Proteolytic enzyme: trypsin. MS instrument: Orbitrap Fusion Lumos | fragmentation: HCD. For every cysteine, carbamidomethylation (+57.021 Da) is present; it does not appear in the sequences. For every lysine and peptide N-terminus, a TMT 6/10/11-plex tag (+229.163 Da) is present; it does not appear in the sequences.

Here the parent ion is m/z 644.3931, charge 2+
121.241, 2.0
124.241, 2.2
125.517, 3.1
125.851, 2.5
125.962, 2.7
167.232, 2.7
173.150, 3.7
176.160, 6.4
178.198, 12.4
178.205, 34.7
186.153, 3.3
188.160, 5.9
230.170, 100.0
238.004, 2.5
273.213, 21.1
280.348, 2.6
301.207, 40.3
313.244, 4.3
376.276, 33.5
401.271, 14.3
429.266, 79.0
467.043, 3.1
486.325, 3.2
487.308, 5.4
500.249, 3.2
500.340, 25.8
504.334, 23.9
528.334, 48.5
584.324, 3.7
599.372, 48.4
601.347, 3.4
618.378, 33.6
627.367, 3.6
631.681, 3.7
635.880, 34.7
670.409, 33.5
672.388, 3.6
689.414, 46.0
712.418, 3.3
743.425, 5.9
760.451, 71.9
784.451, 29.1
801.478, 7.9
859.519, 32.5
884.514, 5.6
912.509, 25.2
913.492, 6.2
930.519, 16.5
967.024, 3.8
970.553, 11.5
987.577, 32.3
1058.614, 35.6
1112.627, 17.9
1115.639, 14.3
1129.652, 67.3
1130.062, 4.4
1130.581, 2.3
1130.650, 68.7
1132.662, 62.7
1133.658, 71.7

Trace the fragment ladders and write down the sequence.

The precursor has m/z 644.3931 and charge 2+, which gives a neutral mass of 1286.772 Da.

Reading the y ions from the C-terminus, with water plus a proton (19.018) as the start:
y1 376.276: +357.258 = K(+229.16)
y2 504.334: +128.058 = Q
y3 618.378: +114.044 = N
y4 689.414: +71.036 = A
y5 760.451: +71.037 = A
y6 859.519: +99.068 = V
y7 987.577: +128.058 = Q
Subtracting the last y ion from MH+: 300.20 = A with the terminal +229.16

In the b series, reading runs from the N-terminus and begins at a proton (1.007):
b1 301.207: +300.200 = A with the terminal +229.16
b2 429.266: +128.059 = Q
b3 528.334: +99.068 = V
b4 599.372: +71.038 = A
b5 670.409: +71.037 = A
b6 784.451: +114.042 = N
b7 912.509: +128.058 = Q
The gap from the last b ion to the whole peptide (MH+, less water) is 357.26, which corresponds to K(+229.16)

AQVAANQK, calculated mass 1286.771 Da, is the peptide that was matched.

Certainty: high, 99%
Identified fragments:
y1	376.276
y2	504.334
y3	618.378
y4	689.414
y5	760.451
y6	859.519
y7	987.577
b1	301.207
b2	429.266
b3	528.334
b4	599.372
b5	670.409
b6	784.451
b7	912.509
y2-H2O	486.325
y2-NH3	487.308
y3-NH3	601.347
y4-NH3	672.388
y5-NH3	743.425
y7-NH3	970.553
a1	273.213
a2	401.271
a3	500.340
a7	884.514
p-NH3++	635.880
whole tag	230.170